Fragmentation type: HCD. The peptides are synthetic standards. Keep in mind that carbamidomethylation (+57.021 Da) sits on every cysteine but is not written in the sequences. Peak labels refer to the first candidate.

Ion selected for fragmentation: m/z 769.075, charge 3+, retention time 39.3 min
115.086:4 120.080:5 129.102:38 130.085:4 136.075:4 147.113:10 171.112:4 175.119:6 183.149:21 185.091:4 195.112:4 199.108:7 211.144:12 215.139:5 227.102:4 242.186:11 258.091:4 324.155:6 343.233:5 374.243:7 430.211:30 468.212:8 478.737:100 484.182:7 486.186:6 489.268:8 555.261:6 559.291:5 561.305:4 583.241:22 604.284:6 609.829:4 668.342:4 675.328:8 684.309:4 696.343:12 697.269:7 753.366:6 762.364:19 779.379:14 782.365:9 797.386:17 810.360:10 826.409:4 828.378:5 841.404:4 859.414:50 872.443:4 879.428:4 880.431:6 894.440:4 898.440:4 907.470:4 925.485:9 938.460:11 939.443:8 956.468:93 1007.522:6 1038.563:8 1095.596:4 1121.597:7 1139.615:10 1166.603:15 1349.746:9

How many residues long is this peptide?
Residue count: 21.

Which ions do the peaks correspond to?
| m/z | ion |
|---|---|
| 147.113 | y1 |
| 374.243 | y3 |
| 489.268 | y4 |
| 675.328 | y6 |
| 762.364 | y7 |
| 859.414 | y8 |
| 430.211 | y8²⁺ |
| 956.468 | y9 |
| 478.737 | y9²⁺ |
| 1166.603 | y11 |
| 242.186 | b2 |
| 343.233 | b3 |
| 826.409 | b7 |
| 925.485 | b8 |
| 1038.563 | b9 |
| 1139.615 | b10 |
| 1349.746 | b12 |
| 129.102 | y1-H2O |
| 130.085 | y1-NH3 |
| 841.404 | y8-H2O |
| 938.460 | y9-H2O |
| 939.443 | y9-NH3 |
| 907.470 | b8-H2O |
| 1121.597 | b10-H2O |
| 561.305 | b10-H2O²⁺ |
| 609.829 | b11-H2O²⁺ |
| 171.112 | internal TP-CO |
| 183.149 | internal PL-CO |
| 185.091 | internal PS |
| 195.112 | internal PP |
| 199.108 | internal TP |
| 211.144 | internal PL |
| 215.139 | internal LT |
| 227.102 | internal PE |
| 324.155 | internal PPE |
| 484.182 | internal PPEC |
| 486.186 | internal PSADD |

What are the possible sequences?
* LKTPPECVLTPLPPSADDNLK - 99%

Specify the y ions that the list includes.
y1, y3, y4, y6, y7, y8, y9 and y11.